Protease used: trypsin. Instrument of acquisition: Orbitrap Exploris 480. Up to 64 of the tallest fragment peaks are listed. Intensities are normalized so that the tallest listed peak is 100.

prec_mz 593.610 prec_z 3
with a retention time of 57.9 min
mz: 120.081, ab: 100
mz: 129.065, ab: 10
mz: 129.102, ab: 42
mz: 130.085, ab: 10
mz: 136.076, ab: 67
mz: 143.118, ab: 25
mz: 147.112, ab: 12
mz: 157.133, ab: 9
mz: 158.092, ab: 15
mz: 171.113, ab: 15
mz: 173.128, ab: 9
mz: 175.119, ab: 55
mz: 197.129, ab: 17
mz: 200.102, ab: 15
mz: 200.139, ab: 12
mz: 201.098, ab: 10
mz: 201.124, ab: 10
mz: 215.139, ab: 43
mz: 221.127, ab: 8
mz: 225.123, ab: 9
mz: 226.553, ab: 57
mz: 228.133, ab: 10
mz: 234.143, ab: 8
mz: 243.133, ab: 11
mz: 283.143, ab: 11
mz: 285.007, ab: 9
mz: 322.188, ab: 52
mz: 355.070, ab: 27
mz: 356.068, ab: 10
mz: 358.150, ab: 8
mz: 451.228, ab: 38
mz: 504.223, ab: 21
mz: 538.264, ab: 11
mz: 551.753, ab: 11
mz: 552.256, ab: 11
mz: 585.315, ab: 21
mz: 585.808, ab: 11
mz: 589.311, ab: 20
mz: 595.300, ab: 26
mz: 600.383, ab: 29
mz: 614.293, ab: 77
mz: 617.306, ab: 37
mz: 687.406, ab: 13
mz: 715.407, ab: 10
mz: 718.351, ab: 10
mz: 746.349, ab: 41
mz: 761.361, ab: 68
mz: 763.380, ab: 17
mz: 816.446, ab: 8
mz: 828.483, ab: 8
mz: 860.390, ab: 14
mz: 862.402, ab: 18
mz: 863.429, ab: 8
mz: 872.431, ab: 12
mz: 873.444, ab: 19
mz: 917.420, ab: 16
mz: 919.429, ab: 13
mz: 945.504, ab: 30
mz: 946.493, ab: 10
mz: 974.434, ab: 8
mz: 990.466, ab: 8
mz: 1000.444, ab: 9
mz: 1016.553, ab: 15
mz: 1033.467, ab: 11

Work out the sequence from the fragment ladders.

The precursor sits at m/z 593.610 with charge 3+, so the neutral mass is 1777.808 Da.

y ladder, starting at 19.018 for water plus a proton, read from the C-terminus:
y1 175.119: +156.101 = R
y2 322.188: +147.069 = F
y3 451.228: +129.040 = E
y4 614.293: +163.065 = Y
y5 761.361: +147.068 = F
y6 862.402: +101.041 = T
y7 919.429: +57.027 = G
y8 1033.467: +114.038 = N
What is left from the last y ion to MH+: 745.35 = a gap, left open

b series, read from the N-terminus, beginning at a proton (1.007):
b 504.223: +503.216 = a gap, left open
b 617.306: +113.083 = L/I
b 746.349: +129.043 = E
b 860.390: +114.041 = N
b 917.420: +57.030 = G

Result: <503.216>LENGTFYEFR, incomplete where a mass is shown. L = Leu or Ile.

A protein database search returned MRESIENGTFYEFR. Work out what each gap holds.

Gap 503.216 -> MRES (503.216)
Its calculated mass is 1777.809 Da, and the precursor gives 1777.808.

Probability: 0.99
Ion assignments:
175.119  y1
322.188  y2
451.228  y3
614.293  y4
761.361  y5
862.402  y6
919.429  y7
1033.467  y8
504.223  b4
617.306  b5
746.349  b6
860.390  b7
917.420  b8
158.092  y1-NH3
1000.444  b9-H2O
589.311  a5
718.351  a6
173.128  int. SI-CO
201.124  int. SI
215.139  int. IE-CO
225.123  int. IE-H2O
243.133  int. IE
120.081  imm. F
136.076  imm. Y